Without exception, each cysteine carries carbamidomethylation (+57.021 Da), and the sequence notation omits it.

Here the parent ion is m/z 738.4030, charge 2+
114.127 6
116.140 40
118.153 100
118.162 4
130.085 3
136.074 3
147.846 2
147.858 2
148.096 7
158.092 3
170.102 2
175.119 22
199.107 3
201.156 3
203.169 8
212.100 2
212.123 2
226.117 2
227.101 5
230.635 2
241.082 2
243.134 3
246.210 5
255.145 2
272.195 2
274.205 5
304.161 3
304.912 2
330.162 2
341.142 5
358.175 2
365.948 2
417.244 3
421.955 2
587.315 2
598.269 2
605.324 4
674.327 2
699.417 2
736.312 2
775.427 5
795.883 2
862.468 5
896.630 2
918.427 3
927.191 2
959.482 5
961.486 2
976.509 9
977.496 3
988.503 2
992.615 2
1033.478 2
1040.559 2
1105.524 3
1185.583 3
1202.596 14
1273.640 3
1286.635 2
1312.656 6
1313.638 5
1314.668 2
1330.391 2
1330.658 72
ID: (me2+4)-LGAPENSGISTLER, probability 90%
Formula: C62H102[2H]4N18O23
Monoisotopic mass: 1474.7929 Da
Matched intensity: 69%
Protein: FERM, ARHGEF and pleckstrin domain-containing protein 1 (Farp1, F8VPU2)
Location: 14-27
Precursor neutral mass: 1474.791 Da
Order not shown by the fragments: P4-E5, G8-I9, S10-T11
Assigned peaks: a(1) at 118.153; y(1)-NH3 at 158.092; y(1) at 175.119; internal PE-CO at 199.107; b(2) at 203.169; internal GAP at 226.117; internal PE at 227.101; internal LE at 243.134; a(3) at 246.210; b(3) at 274.205; y(2) at 304.161; internal PEN at 341.142; y(3) at 417.244; y(5)-H2O at 587.315; y(5) at 605.324; y(7) at 775.427; y(8) at 862.468; y(9)-NH3 at 959.482; y(9) at 976.509; y(11)-NH3 at 1185.583; y(11) at 1202.596; y(12) at 1273.640; y(13)-H2O at 1312.656; y(13)-NH3 at 1313.638; y(13) at 1330.658

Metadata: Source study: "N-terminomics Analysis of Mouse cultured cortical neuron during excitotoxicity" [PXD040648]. Species: Mus musculus. The proteins underwent trypsin digestion. Measured on LTQ Orbitrap (HCD).